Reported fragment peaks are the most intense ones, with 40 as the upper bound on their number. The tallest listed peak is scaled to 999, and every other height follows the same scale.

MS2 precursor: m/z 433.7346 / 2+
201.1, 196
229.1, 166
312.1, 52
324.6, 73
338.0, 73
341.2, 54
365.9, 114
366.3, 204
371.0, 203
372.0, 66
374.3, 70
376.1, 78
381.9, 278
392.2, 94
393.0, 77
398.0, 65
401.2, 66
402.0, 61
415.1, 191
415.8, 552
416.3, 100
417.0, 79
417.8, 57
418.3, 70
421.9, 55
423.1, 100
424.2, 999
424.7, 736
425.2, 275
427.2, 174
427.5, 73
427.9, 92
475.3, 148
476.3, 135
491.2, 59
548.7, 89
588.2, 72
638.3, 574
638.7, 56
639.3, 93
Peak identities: 475.3 [y4]; 638.3 [y5]; 229.1 [b2]; 392.2 [b3]; 491.2 [b4]; 201.1 [a2]; 424.7 [precursor-H2O(2+)]
Call: DLYVQTK
Certainty: 0.80

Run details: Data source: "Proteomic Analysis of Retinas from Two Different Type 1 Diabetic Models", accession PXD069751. The specimen is from Mus musculus. Sample conditions: material: retina. The digesting enzyme was trypsin. Setup: Orbitrap Eclipse, CID. Expect fragment mass errors of up to 0.5 m/z.